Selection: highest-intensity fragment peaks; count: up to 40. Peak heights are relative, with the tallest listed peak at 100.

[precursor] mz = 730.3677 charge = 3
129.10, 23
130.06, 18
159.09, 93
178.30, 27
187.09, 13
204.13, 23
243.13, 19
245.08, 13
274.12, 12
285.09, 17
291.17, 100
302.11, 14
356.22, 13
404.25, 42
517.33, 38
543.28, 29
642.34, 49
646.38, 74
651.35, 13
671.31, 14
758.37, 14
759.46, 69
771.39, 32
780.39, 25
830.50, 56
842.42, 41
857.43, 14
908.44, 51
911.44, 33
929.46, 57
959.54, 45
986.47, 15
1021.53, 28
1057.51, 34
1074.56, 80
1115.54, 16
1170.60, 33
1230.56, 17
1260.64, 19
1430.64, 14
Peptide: KN[+0.9840]GELVEASWDEALELISGK - 80% / KN[+0.9840]GELVEASWDEAIELISGK - 10%
Measured neutral mass: 2188.081 Da
Peaks accounted for for the leading candidate:
- 204.13: y2
- 291.17: y3
- 404.25: y4
- 517.33: y5
- 646.38: y6
- 759.46: y7
- 830.50: y8
- 959.54: y9
- 1074.56: y10
- 1260.64: y11
- 543.28: b5
- 642.34: b6
- 771.39: b7
- 842.42: b8
- 929.46: b9
- 1115.54: b10
- 1230.56: b11
- 1430.64: b13
- 129.10: y1-H2O
- 911.44: b9-H2O
- 243.13: internal EL
- 245.08: internal DE
- 274.12: internal SW
- 356.22: internal LEL
- 159.09: immonium W

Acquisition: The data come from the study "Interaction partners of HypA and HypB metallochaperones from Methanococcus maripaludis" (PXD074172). The specimen is from Methanococcus maripaludis. Experimental condition: material: Strep-Tactin affinity-purified protein complexes. Cleavage enzyme: trypsin. MS used: Orbitrap Fusion Lumos.